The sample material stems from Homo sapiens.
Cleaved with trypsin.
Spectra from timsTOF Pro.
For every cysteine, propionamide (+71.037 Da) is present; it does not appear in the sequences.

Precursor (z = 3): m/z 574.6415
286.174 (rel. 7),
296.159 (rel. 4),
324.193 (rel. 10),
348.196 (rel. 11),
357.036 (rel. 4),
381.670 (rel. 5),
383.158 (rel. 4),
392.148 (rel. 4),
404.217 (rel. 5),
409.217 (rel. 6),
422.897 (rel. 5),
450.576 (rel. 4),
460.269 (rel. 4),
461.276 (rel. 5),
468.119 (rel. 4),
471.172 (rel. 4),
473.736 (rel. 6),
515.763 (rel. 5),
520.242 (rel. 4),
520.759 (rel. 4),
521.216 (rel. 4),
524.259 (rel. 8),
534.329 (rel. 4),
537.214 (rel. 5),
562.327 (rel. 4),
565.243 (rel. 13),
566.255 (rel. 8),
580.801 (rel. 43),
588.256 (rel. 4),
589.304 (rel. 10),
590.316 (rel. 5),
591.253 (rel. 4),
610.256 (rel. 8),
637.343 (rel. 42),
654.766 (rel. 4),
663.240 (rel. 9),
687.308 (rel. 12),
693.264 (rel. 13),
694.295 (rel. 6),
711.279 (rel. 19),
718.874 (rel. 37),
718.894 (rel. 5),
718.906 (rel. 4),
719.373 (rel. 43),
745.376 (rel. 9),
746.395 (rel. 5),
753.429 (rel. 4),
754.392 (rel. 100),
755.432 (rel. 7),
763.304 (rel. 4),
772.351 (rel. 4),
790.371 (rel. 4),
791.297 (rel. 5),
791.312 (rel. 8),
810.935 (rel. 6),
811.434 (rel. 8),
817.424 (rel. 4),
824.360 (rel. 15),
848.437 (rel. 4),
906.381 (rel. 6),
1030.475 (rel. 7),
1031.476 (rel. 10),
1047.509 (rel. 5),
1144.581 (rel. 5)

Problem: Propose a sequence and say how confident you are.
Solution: TLAYIITELDERER 99%

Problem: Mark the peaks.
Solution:
y(3) +RER	460.269
y(4) +E	589.304
y(6) +LD	817.424
y(6)++	409.217
y(7)++ +E	473.736
y(8) +T	1047.509
y(8)++	524.259
y(9)++ +I	580.801
y(10)++ +I	637.343
y(11)++ +Y	718.874
y(12)++ +A	754.392
y(13)++ +L	810.935
b(3) +TLA	286.174
b(5) +YI	562.327
y(5)-NH3	687.308
y(8)-NH3	1030.475
a(5)	534.329
internal-LAYI	461.276
y(11)++ M+1	719.373
y(13)++ M+1	811.434

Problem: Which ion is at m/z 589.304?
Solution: The ion observed at m/z 589.304 is y(4). It represents the last 4 residues (ERER), charge 1+.

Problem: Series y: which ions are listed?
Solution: y3, y4, y6, y7, y8, y9, y10, y11, y12 and y13.

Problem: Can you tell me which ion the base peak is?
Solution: mz=754.392; ion=y(12)++; description=the last 12 residues (AYIITELDERER), charge 2+

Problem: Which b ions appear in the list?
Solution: b3 and b5.